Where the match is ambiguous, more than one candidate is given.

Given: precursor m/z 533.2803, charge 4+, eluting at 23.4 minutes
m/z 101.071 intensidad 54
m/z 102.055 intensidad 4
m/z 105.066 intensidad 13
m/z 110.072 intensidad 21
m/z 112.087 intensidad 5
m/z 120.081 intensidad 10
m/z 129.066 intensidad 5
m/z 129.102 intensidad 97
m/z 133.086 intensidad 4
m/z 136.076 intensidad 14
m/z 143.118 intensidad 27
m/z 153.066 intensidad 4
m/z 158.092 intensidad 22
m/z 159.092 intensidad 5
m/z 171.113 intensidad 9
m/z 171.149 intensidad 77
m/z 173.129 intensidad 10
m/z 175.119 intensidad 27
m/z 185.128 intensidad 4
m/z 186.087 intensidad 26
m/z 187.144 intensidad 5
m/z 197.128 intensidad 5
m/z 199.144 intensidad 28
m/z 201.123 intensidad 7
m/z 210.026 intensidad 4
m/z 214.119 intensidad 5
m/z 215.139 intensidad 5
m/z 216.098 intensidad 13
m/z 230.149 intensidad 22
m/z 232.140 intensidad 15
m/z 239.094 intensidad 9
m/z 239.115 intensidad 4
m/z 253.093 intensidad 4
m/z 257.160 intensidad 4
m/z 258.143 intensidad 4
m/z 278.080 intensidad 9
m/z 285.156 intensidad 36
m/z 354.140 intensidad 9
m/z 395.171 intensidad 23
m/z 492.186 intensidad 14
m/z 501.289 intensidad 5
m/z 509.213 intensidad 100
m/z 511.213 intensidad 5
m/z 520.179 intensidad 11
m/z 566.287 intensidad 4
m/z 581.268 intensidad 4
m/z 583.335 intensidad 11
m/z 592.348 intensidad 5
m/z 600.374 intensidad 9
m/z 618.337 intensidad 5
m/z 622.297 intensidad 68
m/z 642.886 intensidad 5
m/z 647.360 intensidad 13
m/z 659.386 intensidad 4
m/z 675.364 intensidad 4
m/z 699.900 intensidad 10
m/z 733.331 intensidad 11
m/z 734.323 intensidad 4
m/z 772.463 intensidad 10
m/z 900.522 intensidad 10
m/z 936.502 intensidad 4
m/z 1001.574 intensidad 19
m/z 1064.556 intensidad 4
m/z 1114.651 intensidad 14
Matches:
* TKGLSILTHDVQSQLNM[Dioxidation]GR (confidence 0.90)
Molecular formula: C88H152N28O31S
Calculated monoisotopic mass: 2129.0899 Da
Intensity explained: 43%
Protein match: Talin rod domain-containing protein 1 (TLNRD1, Q9H1K6)
Protein positions: 86-104
Species: Homo sapiens
Measured neutral mass: 2129.092 Da
Order not fixed by the main ion series: T1-K2, G3-I6, L7-V11, S13-Q14
Fragment annotation:
509.213  y4
622.297  y5
101.071  Q immonium
175.119  y1
395.171  y3
230.149  b2
158.092  y1-NH3
110.072  H immonium
232.140  y2
492.186  y4-NH3
647.360  b12(2+)
583.335  b11(2+)
733.331  y6-NH3
600.374  b6
354.140  int. THD
112.087  R-NH3 immonium
581.268  y10-H2O(2+)
258.143  int. GLS

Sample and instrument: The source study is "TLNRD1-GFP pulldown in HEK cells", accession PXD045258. The sample was obtained from Homo sapiens. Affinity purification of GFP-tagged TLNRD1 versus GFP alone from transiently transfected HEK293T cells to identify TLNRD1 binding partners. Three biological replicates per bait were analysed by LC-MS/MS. Digestion: trypsin. Mass spectrometer: Orbitrap Fusion Lumos. Fragmentation method: HCD.